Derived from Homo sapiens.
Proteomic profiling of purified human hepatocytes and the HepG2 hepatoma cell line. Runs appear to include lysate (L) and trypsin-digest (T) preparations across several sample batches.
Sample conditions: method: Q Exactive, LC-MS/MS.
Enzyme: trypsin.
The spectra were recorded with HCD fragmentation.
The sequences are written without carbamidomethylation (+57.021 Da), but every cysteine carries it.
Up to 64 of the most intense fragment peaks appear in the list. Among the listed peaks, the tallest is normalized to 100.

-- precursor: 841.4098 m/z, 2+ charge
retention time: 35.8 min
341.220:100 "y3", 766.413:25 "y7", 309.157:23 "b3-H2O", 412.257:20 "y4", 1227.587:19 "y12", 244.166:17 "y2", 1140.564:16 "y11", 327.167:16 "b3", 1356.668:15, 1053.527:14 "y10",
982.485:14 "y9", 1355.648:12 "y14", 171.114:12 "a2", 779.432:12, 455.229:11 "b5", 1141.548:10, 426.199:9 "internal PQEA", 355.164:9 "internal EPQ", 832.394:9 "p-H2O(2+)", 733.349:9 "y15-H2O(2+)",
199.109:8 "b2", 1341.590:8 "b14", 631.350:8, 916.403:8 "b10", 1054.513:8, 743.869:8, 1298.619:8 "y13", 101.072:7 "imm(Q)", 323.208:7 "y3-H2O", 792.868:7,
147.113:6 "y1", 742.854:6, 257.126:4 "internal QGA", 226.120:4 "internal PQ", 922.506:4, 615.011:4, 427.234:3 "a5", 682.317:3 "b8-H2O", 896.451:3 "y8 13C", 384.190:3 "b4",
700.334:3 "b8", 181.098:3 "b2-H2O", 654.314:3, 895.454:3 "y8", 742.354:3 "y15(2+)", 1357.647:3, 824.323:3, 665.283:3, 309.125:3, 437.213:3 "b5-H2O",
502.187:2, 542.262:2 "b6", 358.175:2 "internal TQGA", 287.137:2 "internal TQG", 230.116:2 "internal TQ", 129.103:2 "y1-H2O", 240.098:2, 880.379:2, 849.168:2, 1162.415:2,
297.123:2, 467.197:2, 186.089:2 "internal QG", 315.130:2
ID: PTQGASSASEPQEAPPK
ID confidence: 99%
Other contenders: none
Modifications: none; Chemical formula: C70H112N20O28; Calculated monoisotopic mass: 1680.7955 Da; Share of listed intensity explained: 80%; From protein: Putative lipid scramblase CLPTM1 (CLPTM1, O96005); Residues: 645-661; Observed mass: 1680.805 Da